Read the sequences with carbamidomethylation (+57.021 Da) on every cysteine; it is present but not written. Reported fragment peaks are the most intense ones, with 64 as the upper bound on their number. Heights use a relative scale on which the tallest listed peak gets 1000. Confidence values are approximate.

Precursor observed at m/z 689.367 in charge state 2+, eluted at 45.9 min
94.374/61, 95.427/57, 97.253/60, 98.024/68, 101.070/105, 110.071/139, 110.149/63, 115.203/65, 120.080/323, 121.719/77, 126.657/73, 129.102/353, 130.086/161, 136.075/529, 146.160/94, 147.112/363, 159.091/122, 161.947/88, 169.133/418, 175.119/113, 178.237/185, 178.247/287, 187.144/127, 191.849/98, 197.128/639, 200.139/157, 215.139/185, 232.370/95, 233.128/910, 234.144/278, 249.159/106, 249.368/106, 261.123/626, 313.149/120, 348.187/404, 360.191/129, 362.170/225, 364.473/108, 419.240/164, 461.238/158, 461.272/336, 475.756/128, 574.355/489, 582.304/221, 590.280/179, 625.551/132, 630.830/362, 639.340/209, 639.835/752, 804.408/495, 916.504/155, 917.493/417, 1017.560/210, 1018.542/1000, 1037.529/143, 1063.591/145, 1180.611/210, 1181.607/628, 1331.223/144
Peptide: VPYTLDN(deam)LLNSK, 98%
Modified residues: deamidation on N7; Calculated mass: 1376.7187 Da; Bond coverage: 10 of 11; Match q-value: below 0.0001; Residues the ladder does not order: D6-N7
Labelled peaks: {"y1-H2O": 129.10, "y1-NH3": 130.09, "imm(Y)": 136.08, "y1": 147.11, "a2": 169.13, "int. TL-CO": 187.14, "b2": 197.13, "int. TL": 215.14, "int. PY-CO": 233.13, "y2": 234.14, "int. PY": 261.12, "y3": 348.19, "b3": 360.19, "int. PYT": 362.17, "b4": 461.24, "y4": 461.27, "y5": 574.36, "y10-H2O++": 582.30, "int. PYTLD": 590.28, "y11-H2O++": 630.83, "y11++": 639.84, "y7": 804.41, "y8": 917.49, "y9": 1018.54, "y10": 1181.61}

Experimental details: This sample is of Prevotella intermedia ATCC 25611 = DSM 20706 origin. The sample: strain: ATCC 25611; medium: brain-heart infusion and tryptic soy broth with hemin, vitamin K and cysteine; time: 24 h growth. For digestion, trypsin was used. Tandem mass spectra were obtained on Orbitrap Fusion Lumos by means of HCD fragmentation.